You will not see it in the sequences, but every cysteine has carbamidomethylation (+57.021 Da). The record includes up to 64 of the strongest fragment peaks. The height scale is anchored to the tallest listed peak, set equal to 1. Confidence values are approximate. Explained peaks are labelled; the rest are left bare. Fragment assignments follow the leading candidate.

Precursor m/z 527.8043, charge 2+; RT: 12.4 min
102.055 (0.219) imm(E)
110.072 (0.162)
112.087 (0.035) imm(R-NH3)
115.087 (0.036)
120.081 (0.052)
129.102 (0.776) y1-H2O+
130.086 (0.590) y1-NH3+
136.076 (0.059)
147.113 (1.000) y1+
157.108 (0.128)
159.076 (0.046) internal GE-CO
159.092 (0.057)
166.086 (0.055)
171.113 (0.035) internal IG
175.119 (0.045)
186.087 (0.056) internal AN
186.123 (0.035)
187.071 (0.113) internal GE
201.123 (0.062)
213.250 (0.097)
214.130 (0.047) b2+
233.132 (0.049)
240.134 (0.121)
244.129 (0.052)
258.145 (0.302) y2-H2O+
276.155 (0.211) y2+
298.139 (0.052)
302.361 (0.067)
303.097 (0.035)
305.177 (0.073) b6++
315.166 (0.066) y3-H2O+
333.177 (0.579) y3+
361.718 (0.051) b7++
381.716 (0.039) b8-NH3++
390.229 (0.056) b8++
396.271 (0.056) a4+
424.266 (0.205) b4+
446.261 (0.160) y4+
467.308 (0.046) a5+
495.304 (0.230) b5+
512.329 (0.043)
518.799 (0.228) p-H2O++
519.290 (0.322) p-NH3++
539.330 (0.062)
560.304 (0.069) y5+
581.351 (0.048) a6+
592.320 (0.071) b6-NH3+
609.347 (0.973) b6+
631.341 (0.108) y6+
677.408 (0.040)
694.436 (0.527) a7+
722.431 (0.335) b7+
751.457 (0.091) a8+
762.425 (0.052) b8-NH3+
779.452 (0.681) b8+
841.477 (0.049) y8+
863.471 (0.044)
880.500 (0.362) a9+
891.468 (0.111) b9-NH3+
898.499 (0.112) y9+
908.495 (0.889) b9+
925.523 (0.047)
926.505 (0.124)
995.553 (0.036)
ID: RGPIANIGEK
Est. probability: 0.99
Mods: none | Formula: C45H79N15O14 | Share of listed intensity explained: 87% | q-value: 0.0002 | Observed mass: 1053.594 Da | Peptide ends: one end was not made by the enzyme | Stretches of unproven order: P3-I4

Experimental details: Sample source (organism): Legionella pneumophila. The digestion used trypsin. Which instrument and fragmentation? Q Exactive and HCD.